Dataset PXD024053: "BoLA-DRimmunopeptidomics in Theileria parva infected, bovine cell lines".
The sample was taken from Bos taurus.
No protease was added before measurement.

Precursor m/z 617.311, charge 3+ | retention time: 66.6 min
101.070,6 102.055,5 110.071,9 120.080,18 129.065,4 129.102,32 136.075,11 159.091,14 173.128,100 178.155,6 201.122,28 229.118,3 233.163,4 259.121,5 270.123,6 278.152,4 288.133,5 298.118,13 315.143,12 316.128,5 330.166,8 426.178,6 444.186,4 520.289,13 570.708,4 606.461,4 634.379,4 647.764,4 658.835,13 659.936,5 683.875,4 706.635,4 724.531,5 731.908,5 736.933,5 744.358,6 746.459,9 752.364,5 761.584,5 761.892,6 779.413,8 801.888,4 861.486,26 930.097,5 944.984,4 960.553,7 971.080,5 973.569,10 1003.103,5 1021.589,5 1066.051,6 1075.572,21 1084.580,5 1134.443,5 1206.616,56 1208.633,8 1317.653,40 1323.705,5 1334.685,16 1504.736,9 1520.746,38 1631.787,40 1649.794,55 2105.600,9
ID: SLEWQMDVDLLNKMK (prob. 0.99)
Mods: none
Elemental formula: C81H132N20O25S2
Monoisotopic mass: 1848.9114 Da
Matched intensity: 73%
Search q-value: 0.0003
Protein: 26S proteasome non-ATPase regulatory subunit 6 (PSMD6, Q3T0B2)
Neutral mass: 1848.911 Da
Order not fixed by the main ion series: S1-L2, N12-K13, M14-K15
Ions assigned:
278.152,y2 +MK
520.289,y4 +NK
746.459,y6 +LL
861.486,y7 +D
960.553,y8 +V
1075.572,y9 +D
1206.616,y10 +M
1334.685,y11 +Q
1520.746,y12 +W
1649.794,y13 +E
201.122,b2 +SL
330.166,b3 +E
129.102,y1-H2O
1317.653,y11-NH3
658.835,y11-H2O(2+)
752.364,y12-NH3(2+)
1631.787,y13-H2O
173.128,a2
229.118,int. DL
288.133,int. EW-CO
298.118,int. EW-H2O
315.143,int. WQ
316.128,int. EW
426.178,int. EWQ-H2O
444.186,int. EWQ
101.070,immonium Q
102.055,immonium E
159.091,immonium W